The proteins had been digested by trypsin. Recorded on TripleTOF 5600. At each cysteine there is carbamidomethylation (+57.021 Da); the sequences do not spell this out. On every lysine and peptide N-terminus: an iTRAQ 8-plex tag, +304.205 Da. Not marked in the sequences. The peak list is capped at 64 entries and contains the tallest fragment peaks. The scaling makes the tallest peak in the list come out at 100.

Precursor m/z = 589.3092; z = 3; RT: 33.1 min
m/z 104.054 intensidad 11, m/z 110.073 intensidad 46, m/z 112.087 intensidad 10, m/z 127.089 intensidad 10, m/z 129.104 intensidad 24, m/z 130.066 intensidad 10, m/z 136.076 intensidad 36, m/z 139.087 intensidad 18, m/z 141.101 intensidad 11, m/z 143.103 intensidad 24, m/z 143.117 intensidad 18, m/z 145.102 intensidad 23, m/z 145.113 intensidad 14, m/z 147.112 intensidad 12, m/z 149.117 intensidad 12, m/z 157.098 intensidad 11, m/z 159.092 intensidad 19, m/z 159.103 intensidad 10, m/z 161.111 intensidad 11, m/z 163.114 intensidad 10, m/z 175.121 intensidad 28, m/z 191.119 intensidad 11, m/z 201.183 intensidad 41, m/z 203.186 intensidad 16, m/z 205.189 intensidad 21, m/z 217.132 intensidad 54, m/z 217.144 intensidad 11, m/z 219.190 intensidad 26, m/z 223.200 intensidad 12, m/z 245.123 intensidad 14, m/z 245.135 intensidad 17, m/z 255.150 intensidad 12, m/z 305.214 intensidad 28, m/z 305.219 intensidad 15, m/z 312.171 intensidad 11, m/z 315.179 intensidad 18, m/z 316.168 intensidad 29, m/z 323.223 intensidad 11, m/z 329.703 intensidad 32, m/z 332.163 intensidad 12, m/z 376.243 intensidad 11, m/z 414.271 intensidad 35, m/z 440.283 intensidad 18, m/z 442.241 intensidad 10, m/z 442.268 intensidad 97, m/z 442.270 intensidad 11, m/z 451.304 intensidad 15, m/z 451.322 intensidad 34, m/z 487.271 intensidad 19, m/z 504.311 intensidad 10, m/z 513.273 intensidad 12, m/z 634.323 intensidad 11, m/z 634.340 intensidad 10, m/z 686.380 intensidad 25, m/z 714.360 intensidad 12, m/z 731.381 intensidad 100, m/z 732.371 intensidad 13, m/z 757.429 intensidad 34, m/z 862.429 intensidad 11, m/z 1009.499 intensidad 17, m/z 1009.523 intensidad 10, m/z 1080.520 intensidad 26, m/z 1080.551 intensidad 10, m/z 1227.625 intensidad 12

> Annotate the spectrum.
  175.121 y1
  487.271 y5
  634.323 y6
  731.381 y7
  862.429 y8
  1009.499 y9
  1080.520 y10
  442.270 b1
  686.380 b3
  757.429 b4
  255.150 y2-NH3
  312.171 y3-NH3
  714.360 y7-NH3
  414.271 a1
  316.168 internal PFA
  332.163 internal PFS
  104.054 imm M
  110.073 imm H
  112.087 imm R-NH3
  305.214 intact tag

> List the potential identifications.
HPFAFMPFSAGPR
Probability correct: 0.99

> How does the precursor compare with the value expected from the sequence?
Calculated m/z 589.3098 implies an error of -1.1 ppm.

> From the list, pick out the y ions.
y1, y5, y6, y7, y8, y9 and y10.